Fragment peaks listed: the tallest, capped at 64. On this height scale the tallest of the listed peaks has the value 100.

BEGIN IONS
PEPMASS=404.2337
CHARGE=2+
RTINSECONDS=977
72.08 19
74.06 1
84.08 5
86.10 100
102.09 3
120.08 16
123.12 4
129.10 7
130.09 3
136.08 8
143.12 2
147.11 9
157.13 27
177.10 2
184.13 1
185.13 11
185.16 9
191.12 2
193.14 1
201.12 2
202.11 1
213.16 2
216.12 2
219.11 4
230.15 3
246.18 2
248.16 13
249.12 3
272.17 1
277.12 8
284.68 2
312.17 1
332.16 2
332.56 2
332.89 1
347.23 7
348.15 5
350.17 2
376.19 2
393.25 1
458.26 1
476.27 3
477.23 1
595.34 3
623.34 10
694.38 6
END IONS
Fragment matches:
147.11	y1
248.16	y2
347.23	y3
476.27	y4
623.34	y5
312.17	y5 2+
694.38	y6
185.13	b2
129.10	y1-H2O
130.09	y1-NH3
230.15	y2-H2O
458.26	y4-H2O
157.13	a2
191.12	int. AF-CO
201.12	int. VT
219.11	int. AF
249.12	int. FE-CO
277.12	int. FE
348.15	int. AFE
376.19	int. FEV
477.23	int. FEVT
72.08	Imm-V
74.06	Imm-T
84.08	Imm-K-NH3
86.10	Imm-L/I
120.08	Imm-F
Putative IDs: {"LAFEVTK": 0.99}
Modified residues: none; Precursor error: -1.2 ppm; Order not fixed by the main ion series: none

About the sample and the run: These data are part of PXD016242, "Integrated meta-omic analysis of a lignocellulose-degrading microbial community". Experimental condition: organism: SEM1b microbial consortium (Ruminiclostridium thermocellum, Coprothermobacter proteolyticus, Methanothermobacter thermautotrophicus and others); material: cells from culture; medium: spruce cellulose medium; time: 18 h. The proteins underwent trypsin digestion. Spectra were recorded on Q Exactive using HCD fragmentation.